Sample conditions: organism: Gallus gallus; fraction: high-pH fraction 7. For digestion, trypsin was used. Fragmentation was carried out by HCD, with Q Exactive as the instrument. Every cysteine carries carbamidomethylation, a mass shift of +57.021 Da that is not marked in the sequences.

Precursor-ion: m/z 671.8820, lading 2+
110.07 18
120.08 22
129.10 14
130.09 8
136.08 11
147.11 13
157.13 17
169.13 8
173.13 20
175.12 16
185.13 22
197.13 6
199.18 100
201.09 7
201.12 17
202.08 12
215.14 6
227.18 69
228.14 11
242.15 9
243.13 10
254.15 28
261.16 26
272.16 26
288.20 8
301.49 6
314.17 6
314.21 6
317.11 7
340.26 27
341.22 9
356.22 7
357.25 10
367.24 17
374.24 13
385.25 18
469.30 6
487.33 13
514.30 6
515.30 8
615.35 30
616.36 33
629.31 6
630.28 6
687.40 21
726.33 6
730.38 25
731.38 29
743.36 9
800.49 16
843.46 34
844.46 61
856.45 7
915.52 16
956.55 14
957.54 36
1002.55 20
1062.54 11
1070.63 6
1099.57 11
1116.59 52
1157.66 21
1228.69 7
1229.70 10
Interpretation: LLNSDLAELINK
Estimated confidence: 99%
Mods: none
Monoisotopic mass: 1341.7504 Da
Cleavages seen: 10 of 11
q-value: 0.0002
What each peak is:
mz,ion
147.11,y1+
261.16,y2+
374.24,y3+
487.33,y4+
687.40,y6+
800.49,y7+
915.52,y8+
1002.55,y9+
1116.59,y10+
615.35,y11++
227.18,b2+
341.22,b3+
856.45,b8+
129.10,y1-H2O+
130.09,y1-NH3+
1099.57,y10-NH3+
199.18,a2+
314.17,int. LAE
317.11,int. NSD
356.22,int. ELI